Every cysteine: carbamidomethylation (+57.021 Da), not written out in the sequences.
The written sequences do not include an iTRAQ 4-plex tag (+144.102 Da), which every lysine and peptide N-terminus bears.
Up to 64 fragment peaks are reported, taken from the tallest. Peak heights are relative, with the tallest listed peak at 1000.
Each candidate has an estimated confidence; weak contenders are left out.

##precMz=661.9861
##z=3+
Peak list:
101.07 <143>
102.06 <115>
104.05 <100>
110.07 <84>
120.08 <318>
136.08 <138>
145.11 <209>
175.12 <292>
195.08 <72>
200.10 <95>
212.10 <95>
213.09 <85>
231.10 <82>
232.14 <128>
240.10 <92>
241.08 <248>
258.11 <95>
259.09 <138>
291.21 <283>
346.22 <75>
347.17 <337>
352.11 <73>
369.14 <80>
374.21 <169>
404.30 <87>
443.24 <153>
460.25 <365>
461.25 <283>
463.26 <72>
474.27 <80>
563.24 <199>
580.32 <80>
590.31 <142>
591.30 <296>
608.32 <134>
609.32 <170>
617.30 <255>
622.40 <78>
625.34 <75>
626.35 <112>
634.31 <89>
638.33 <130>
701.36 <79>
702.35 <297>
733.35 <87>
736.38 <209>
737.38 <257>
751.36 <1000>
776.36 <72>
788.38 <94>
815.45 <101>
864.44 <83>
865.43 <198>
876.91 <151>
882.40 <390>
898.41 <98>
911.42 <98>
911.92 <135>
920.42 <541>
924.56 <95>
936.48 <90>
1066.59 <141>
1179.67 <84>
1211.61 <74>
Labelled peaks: 751.36 b6+, 882.40 b7+, 120.08 imm. F, 175.12 y1+, 617.30 y11++, 145.11 intact tag, 876.91 y16++, 638.33 y6+, 232.14 b1+, 104.05 imm. M, 733.35 b6-H2O+
First choice: STTTTDMITEVGTAFSR plus a sodium ion in place of a proton (+21.982 Da), site not determined
Match confidence: very low, 35%
Alternatives: something unlisted (moderate, 65%)

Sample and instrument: Organism(s): Mus musculus. Sample details: material: sperm; itraq mix: Cmtm4 knockout and wild type. Peptides were produced with trypsin as the protease. The instrument was Q Exactive.